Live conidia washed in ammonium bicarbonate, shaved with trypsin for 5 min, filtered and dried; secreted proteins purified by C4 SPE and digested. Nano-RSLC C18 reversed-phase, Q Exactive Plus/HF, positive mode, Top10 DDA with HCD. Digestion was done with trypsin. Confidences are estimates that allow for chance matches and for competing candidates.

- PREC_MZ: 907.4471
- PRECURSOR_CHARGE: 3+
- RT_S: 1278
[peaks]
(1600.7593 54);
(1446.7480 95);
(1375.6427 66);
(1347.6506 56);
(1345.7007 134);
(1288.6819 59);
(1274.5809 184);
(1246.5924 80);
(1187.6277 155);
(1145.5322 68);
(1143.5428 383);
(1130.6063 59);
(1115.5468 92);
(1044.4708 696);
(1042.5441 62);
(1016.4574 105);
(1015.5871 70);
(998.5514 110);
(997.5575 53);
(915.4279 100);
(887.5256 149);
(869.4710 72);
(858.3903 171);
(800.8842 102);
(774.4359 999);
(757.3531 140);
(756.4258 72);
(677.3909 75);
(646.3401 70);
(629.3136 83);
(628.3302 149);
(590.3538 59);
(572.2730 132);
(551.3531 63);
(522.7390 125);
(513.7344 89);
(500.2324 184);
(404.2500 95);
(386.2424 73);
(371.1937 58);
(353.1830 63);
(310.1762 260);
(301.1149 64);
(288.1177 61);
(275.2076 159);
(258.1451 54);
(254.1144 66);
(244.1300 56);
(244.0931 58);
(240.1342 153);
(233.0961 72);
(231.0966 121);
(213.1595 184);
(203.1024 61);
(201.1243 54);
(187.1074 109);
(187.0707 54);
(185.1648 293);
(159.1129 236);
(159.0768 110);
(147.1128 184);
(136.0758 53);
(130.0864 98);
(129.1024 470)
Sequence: SVNDRGQTGEVMTGTGDQLPSSVEKK (0.99)
Mods: none
Molecular formula: C110H186N34O44S
Matched intensity: 76%
Cleavages seen: 19 of 25
Source protein: Uncharacterized protein (AA0117_g6518, A0A177DJJ2)
Position in protein: 57-82
Identified fragments: 147.1128 is y1 | 275.2076 is y2 | 404.2500 is y3 | 590.3538 is y5 | 677.3909 is y6 | 774.4359 is y7 | 887.5256 is y8 | 1015.5871 is y9 | 1130.6063 is y10 | 1187.6277 is y11 | 1288.6819 is y12 | 1345.7007 is y13 | 1446.7480 is y14 | 187.1074 is b2 | 572.2730 is b5 | 757.3531 is b7 | 915.4279 is b9 | 1044.4708 is b10 | 522.7390 is b10^2 | 1143.5428 is b11 | 1274.5809 is b12 | 1375.6427 is b13 | 129.1024 is y1-H2O | 130.0864 is y1-NH3 | 386.2424 is y3-H2O | 756.4258 is y7-H2O | 997.5575 is y9-H2O | 998.5514 is y9-NH3 | 513.7344 is b10-H2O^2 | 159.1129 is a2 | 1115.5468 is a11 | 1246.5924 is a12 | 159.0768 is internal TG | 187.0707 is internal GE | 233.0961 is internal MT | 240.1342 is internal EK-H2O | 244.0931 is internal DQ | 258.1451 is internal EK | 288.1177 is internal TGE | 301.1149 is internal GDQ | 371.1937 is internal PSSV | 500.2324 is internal PSSVE | 628.3302 is internal PSSVEK